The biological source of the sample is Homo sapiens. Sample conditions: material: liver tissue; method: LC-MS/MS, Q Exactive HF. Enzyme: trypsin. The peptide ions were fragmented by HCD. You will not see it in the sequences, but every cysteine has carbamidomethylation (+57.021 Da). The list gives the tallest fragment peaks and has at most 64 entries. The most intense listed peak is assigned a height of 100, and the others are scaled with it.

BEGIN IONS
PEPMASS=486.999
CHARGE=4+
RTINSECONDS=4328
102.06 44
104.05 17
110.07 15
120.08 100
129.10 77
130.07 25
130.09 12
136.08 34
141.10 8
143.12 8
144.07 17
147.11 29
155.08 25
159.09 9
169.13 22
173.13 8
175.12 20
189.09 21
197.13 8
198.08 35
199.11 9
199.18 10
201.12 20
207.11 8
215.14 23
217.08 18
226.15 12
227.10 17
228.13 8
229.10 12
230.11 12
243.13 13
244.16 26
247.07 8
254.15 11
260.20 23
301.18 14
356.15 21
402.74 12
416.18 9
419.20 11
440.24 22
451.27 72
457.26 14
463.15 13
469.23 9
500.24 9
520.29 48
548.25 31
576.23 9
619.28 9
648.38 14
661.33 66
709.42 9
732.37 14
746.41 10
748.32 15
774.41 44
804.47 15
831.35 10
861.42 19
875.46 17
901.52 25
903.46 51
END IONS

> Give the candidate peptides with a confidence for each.
1. DTMDLPEELPGVKPFTR | 99%

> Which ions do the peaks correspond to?
175.12 [y1]; 520.29 [y4]; 648.38 [y5]; 804.47 [y7]; 402.74 [y7^2]; 901.52 [y8]; 451.27 [y8^2]; 301.18 [y8^3]; 457.26 [y12^3]; 217.08 [b2]; 463.15 [b4]; 576.23 [b5]; 189.09 [a2]; 254.15 [internal PGV]; 356.15 [internal PEE]; 102.06 [immonium E]; 104.05 [immonium M]; 120.08 [immonium F]

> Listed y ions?
y1, y4, y5, y7, y8 and y12.

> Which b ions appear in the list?
b2, b4 and b5.

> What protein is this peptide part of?
Methylmalonyl-CoA mutase, mitochondrial (MMUT, P22033), residues 77 to 93.